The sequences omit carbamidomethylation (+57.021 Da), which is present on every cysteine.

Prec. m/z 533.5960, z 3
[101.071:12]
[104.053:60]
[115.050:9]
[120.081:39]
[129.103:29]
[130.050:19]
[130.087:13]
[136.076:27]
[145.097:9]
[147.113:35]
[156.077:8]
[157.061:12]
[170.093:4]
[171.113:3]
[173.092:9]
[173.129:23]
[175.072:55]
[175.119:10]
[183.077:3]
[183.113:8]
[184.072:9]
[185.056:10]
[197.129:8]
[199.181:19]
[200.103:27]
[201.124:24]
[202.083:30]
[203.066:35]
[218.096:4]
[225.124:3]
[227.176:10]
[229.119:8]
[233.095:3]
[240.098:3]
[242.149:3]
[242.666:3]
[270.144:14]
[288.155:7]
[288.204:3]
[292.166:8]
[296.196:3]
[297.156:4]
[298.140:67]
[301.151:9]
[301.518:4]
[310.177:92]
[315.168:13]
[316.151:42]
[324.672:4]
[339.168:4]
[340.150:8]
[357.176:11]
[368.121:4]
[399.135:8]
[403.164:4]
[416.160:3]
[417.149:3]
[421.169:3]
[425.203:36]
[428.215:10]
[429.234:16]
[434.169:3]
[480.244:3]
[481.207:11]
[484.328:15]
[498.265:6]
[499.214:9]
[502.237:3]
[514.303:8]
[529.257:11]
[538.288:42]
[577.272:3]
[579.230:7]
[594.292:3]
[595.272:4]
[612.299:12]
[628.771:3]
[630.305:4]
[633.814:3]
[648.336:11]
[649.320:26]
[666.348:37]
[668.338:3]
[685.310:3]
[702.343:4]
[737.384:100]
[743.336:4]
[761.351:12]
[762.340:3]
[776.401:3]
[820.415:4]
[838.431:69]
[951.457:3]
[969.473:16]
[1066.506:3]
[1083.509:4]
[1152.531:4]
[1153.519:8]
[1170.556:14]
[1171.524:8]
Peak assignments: 737.384 = y6; 310.177 = y2; 838.431 = y7; 298.140 = b3-H2O; 104.053 = immonium M; 175.072 = a2; 538.288 = y4; 316.151 = b3; 666.348 = y5; 425.203 = y3; 147.113 = y1; 203.066 = b2; 202.083 = int. SN; 129.103 = y1-H2O; 200.103 = int. AQ; 136.076 = immonium Y; 649.320 = y5-NH3; 201.124 = int. SI; 173.129 = int. SI-CO; 199.181 = int. IL-CO; 429.234 = b4; 969.473 = y8; 1170.556 = y10; 315.168 = int. LSN; 130.087 = y1-NH3; 761.351 = b7; 101.071 = immonium Q; 612.299 = b6-H2O; 357.176 = int. QLD; 648.336 = y5-H2O; 185.056 = b2-H2O; 227.176 = int. IL; 428.215 = int. AQLD; 301.151 = int. TAQ; 184.072 = int. SN-H2O; 145.097 = int. TA-CO; 173.092 = int. TA; 1153.519 = y10-NH3; 292.166 = y2-H2O; 183.113 = int. SI-H2O; 229.119 = int. LD; 288.155 = a3; 297.156 = int. LSN-H2O; 743.336 = b7-H2O; 1152.531 = y10-H2O; 324.672 = y5-H2O++; 820.415 = y7-H2O; 630.305 = b6; 1083.509 = y9; 434.169 = int. SNMT; 233.095 = int. MT; 951.457 = y8-H2O; 242.149 = int. QL
Possible identities:
- DSILSNMTAQLDYK: 99%
Monoisotopic mass: 1597.7658 Da
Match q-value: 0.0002
Neutral mass: 1597.766 Da

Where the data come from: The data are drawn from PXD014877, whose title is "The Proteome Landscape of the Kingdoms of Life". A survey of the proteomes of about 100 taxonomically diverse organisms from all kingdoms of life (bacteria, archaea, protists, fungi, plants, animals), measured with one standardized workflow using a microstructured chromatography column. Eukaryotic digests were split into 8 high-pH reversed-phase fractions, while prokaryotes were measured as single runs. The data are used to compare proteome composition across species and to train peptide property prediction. Sample conditions: organism: Gallus gallus; fraction: high-pH fraction 7. enzyme=trypsin. Measured on Q Exactive (HCD).